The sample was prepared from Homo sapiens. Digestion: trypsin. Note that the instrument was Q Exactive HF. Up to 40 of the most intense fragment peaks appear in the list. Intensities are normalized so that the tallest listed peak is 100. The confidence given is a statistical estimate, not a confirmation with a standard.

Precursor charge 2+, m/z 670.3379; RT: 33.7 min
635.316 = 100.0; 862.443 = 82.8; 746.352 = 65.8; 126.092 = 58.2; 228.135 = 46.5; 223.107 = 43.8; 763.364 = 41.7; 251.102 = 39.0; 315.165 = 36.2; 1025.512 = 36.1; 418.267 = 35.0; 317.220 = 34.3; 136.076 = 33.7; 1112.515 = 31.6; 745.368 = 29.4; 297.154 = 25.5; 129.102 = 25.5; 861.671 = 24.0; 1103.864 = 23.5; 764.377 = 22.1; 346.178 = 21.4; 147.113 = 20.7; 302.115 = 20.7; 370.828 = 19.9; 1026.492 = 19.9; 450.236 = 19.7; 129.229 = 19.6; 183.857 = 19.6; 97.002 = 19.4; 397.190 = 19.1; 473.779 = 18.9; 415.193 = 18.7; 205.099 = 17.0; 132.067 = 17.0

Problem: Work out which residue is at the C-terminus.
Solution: The residue is lysine (K).

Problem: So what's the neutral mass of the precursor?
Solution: 1338.661 Da, from (m/z − 1.00728) × 2.

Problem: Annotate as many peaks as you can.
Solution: {"y(1) +K": 147.113, "y(2) +K[Acetyl]": 317.220, "y(3) +T": 418.267, "y(5) +GC[Carbamidomethyl]": 635.316, "y(6) +Q": 763.364, "y(7) +V": 862.443, "y(8) +Y": 1025.512, "b(3) +GGL": 228.135, "b(4) +S": 315.165, "y(1)-H2O": 129.102, "y(6)-H2O": 745.368, "y(6)-NH3": 746.352, "b(4)-H2O": 297.154, "internal-SY-CO": 223.107, "internal-SY": 251.102, "K(ac)-NH3 immonium": 126.092, "Y immonium": 136.076}

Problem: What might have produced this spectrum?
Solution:
* GGLSYVQGC[Carbamidomethyl]TK[Acetyl]K [99%]

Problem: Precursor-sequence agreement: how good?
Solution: Theory gives m/z 670.3374; the error is then +0.8 ppm.